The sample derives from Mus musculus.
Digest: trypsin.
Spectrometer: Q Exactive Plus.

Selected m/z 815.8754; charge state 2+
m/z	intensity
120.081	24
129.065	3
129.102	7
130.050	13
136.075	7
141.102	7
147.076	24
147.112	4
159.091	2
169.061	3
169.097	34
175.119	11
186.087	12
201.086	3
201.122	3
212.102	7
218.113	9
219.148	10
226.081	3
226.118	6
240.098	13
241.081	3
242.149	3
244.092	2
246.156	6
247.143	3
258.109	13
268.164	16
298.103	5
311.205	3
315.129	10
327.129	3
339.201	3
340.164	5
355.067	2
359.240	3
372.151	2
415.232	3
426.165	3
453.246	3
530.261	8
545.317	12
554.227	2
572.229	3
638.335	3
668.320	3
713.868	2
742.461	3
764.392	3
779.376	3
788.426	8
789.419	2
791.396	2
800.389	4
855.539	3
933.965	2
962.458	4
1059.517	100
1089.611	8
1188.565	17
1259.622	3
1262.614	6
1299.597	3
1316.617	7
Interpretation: ANEQEPC(pam)GWWLAR
Posterior probability: 90%
PTMs: propionamide on C7 | Calculated monoisotopic mass: 1629.7358 Da | Mass error: +0.3 ppm | Explained intensity: 50% | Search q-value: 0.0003 | Protein's organism: Mus musculus | Neutral mass: 1629.736 Da
Assignments: 159.091 imm W; 169.061 b2-NH3; 175.119 y1; 186.087 b2; 226.081 int NE-H2O; 240.098 int EQ-H2O; 244.092 int NE; 246.156 y2; 258.109 int EQ; 298.103 b3-NH3; 315.129 b3; 359.240 y3; 372.151 int NEQ; 426.165 b4-NH3; 530.261 y8^2+; 545.317 y4; 554.227 b5-H2O; 572.229 b5; 788.426 y6; 962.458 y7; 1059.517 y8; 1188.565 y9; 1299.597 y10-NH3; 1316.617 y10